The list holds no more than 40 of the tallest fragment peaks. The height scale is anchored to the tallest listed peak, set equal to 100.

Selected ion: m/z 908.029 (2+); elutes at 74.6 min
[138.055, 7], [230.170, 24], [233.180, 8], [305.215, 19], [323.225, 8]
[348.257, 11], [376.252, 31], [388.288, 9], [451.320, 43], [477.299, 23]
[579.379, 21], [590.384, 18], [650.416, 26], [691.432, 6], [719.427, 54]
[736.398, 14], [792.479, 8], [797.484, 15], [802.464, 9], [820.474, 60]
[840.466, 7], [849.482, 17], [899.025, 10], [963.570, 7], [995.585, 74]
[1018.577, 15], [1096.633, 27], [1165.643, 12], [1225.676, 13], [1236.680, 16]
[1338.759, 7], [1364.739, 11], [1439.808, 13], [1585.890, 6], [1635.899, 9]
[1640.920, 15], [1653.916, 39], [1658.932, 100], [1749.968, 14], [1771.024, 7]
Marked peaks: [(451.320, "y1 +K(tmtpro)"), (579.379, "y2 +Q"), (650.416, "y3 +A"), (797.484, "y4 +F"), (995.585, "y6 +PT"), (1096.633, "y7 +T"), (1225.676, "y8 +E"), (1338.759, "y9 +L"), (1439.808, "y10 +T"), (376.252, "b1 +(tmtpro)-A"), (477.299, "b2 +T"), (590.384, "b3 +L"), (719.427, "b4 +E"), (820.474, "b5 +T"), (1018.577, "b7 +PT"), (1165.643, "b8 +F"), (1236.680, "b9 +A"), (1364.739, "b10 +Q"), (802.464, "b5-H2O"), (348.257, "a1"), (691.432, "a4"), (792.479, "a5"), (899.025, "parent-H2O(2+)"), (305.215, "tag ion")]
Candidate peptides:
#1 (tmtpro)-ATLETPTFAQK(tmtpro) [almost certain, 99%]
Theoretical neutral mass: 1814.0435 Da
Cleavages seen: 9 of 10

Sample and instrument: The sample was taken from Rattus norvegicus. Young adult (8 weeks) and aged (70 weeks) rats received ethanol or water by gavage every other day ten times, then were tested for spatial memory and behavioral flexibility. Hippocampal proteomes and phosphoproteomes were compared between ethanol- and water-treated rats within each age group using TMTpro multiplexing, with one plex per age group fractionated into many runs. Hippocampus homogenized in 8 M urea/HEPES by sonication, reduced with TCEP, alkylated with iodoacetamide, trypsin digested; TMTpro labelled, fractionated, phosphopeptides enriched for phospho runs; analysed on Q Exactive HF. Sample details: material: hippocampus; time: young adult (8 weeks old at start); tmt mix: ethanol gavage and water gavage rats; fraction: 7. The enzyme used for digestion was trypsin. The instrument used was Q Exactive HF.